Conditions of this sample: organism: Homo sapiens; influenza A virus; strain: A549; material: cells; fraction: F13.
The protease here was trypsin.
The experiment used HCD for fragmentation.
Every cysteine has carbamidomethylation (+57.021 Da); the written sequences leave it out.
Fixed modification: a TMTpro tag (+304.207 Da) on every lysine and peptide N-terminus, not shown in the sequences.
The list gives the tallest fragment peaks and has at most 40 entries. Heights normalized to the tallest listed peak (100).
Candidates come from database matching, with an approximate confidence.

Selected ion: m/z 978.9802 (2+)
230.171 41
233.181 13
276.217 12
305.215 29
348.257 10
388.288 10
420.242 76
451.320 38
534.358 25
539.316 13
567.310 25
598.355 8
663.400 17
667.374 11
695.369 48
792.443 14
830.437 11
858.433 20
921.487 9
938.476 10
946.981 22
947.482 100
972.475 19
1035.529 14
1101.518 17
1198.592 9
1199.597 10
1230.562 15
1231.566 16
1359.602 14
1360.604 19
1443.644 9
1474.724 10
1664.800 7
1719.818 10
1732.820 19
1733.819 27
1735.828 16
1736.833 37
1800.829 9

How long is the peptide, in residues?
A total of 10 residues.

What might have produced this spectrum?
DFQYNEEEM[+15.9949]K
Probability: 0.99

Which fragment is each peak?
ion	m/z
tag ion	305.215
b_1	420.242
y_1	451.320
y_2-64	534.358
a_2	539.316
b_2	567.310
y_2	598.355
y_3-64	663.400
a_3	667.374
b_3	695.369
y_4-64	792.443
a_4	830.437
b_4	858.433
y_5-64	921.487
parent-64^2	946.981
b_5	972.475
y_6-64	1035.529
b_6	1101.518
y_7-64	1198.592
y_7-64 iso1	1199.597
b_7	1230.562
b_7 iso1	1231.566
b_8	1359.602
b_8 iso1	1360.604